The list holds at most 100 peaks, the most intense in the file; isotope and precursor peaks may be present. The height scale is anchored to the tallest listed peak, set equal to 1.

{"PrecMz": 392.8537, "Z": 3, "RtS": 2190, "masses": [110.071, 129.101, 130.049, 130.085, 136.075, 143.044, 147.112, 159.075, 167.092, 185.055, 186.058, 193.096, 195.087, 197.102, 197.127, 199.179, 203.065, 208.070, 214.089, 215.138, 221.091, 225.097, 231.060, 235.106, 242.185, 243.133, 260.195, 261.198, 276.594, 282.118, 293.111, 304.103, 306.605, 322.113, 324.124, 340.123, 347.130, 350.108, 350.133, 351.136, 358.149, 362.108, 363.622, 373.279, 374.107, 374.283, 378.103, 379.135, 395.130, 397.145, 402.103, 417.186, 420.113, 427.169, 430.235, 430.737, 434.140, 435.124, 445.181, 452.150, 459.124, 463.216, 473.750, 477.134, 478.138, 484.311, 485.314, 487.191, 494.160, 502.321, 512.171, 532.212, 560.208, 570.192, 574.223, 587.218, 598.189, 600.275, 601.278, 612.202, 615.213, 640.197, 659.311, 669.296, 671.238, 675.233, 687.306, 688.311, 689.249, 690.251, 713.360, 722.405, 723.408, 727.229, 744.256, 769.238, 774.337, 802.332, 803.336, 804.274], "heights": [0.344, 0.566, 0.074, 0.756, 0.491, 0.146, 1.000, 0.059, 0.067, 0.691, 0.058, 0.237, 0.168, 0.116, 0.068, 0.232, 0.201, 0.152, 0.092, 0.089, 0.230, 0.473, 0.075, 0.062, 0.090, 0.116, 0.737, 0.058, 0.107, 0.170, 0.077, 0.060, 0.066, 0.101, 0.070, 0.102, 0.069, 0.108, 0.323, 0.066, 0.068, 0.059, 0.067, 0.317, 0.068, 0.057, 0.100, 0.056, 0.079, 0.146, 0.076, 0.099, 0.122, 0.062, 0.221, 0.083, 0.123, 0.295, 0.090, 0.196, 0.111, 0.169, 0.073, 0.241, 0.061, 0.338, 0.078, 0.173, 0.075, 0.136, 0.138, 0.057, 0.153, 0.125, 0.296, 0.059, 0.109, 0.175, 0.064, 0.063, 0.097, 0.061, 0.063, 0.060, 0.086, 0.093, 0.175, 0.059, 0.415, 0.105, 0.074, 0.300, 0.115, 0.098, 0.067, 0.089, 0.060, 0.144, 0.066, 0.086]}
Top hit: DDSHGYELIK - 0.99
PTMs: none
Calculated mass: 1175.5459 Da
Explained intensity: 48%
Bond coverage: 8 of 9
Neutral mass: 1175.539 Da
Order taken from the database: none
Peak labels:
147.112 y1 +K
260.195 y2 +I
373.279 y3 +L
502.321 y4 +E
722.405 y6 +GY
430.235 y7²⁺ +H
473.750 y8²⁺ +S
231.060 b2 +DD
512.171 b5 +SHG
675.233 b6 +Y
804.274 b7 +E
129.101 y1-H2O
130.085 y1-NH3
242.185 y2-H2O
484.311 y4-H2O
494.160 b5-H2O
203.065 a2
282.118 internal-SHG
322.113 internal-DSH-H2O
340.123 internal-DSH
350.133 internal-GYE
358.149 internal-HGY
397.145 internal-DSHG
445.181 internal-SHGY
463.216 internal-GYEL
487.191 internal-HGYE
110.071 immonium H
136.075 immonium Y
261.198 y2 isotope
351.136 internal-GYE isotope
374.283 y3 isotope
430.737 y7²⁺ isotope
485.314 y4-H2O isotope
723.408 y6 isotope

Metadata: Digestion enzyme: trypsin. Instrument: Orbitrap Fusion Lumos; fragmentation: HCD.